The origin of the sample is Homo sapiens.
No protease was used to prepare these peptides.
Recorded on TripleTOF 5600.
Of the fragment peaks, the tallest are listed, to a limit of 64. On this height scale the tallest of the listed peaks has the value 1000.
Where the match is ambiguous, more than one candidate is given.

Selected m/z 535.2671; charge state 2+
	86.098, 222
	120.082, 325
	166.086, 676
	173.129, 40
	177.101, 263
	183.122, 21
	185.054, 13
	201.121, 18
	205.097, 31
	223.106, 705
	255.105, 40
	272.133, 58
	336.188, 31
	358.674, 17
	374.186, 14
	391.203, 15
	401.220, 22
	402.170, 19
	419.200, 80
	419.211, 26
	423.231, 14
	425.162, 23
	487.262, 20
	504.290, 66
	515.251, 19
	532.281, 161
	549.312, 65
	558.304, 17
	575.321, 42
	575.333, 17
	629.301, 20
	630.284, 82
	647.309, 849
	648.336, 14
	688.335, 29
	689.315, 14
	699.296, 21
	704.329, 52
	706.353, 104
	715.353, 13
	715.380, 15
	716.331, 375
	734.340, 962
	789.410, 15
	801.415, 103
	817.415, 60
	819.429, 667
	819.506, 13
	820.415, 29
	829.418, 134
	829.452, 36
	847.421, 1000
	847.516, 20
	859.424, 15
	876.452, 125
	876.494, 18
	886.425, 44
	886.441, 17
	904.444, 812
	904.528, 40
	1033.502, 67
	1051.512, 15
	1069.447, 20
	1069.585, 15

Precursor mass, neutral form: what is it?
1068.520 Da, calculated as (m/z − 1.00728) × 2.

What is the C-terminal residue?
Phenylalanine [F].

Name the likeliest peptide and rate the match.
RDFLDSLGF (prob. 99%)

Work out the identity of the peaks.
120.08: imm(F), 166.09: y1, 173.13: internal SL-CO, 201.12: internal SL, 205.10: y2-H2O, 223.11: y2, 255.11: b2-NH3, 272.13: b2, 336.19: y3, 391.20: a3, 402.17: b3-NH3, 419.20: b3, 504.29: a4, 532.28: b4, 629.30: b5-H2O, 630.28: b5-NH3, 647.31: b5, 706.35: a6, 716.33: b6-H2O, 734.34: b6, 819.43: a7, 829.42: b7-H2O, 847.42: b7, 876.45: a8, 886.44: b8-H2O, 904.44: b8

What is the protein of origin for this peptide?
Thymidylate synthase (TYMS, P04818), residues 115 to 123.

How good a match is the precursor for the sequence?
m/z (calc) = 535.2693; error = -4.1 ppm.

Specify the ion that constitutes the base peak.
That's b7 at m/z 847.421, in other words the first 7 residues (RDFLDSL), charge 1+.